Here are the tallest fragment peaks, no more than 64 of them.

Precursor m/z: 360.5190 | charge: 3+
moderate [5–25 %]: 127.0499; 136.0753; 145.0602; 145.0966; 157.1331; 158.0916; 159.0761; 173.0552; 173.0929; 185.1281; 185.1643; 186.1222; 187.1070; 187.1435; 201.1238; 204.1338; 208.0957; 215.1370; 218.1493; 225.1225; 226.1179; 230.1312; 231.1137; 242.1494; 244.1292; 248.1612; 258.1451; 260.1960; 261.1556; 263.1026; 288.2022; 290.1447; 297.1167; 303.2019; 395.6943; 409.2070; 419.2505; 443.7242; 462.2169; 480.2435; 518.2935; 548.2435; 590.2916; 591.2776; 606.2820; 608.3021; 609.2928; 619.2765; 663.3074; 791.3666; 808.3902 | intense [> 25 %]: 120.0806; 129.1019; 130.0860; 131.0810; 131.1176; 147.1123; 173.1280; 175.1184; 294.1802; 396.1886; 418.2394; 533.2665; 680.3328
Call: SALQFDKDR (99%)
Modified residues: none
Elemental formula: C46H74N14O16
Calculated mass: 1078.5407 Da
Explained intensity: 38%
From protein: Rootletin (Crocc, Q8CJ40)
Protein's organism: Mus musculus
Residues the ladder does not order: S1-A2
Ions assigned: {"120.0806": "immonium F", "131.0810": "a2", "158.0916": "y1-NH3", "159.0761": "b2", "175.1184": "y1", "290.1447": "y2", "395.6943": "y6-H2O^2", "396.1886": "y6-NH3^2", "418.2394": "y3", "533.2665": "y4", "663.3074": "y5-NH3", "680.3328": "y5", "791.3666": "y6-NH3", "808.3902": "y6"}

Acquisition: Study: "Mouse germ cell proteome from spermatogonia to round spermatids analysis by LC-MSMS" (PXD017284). The specimen is from Mus musculus. Experimental condition: material: male germ cells; fraction: fraction 1. Protein cleavage by trypsin. The instrument in this experiment was Q Exactive HF; ions were fragmented by HCD.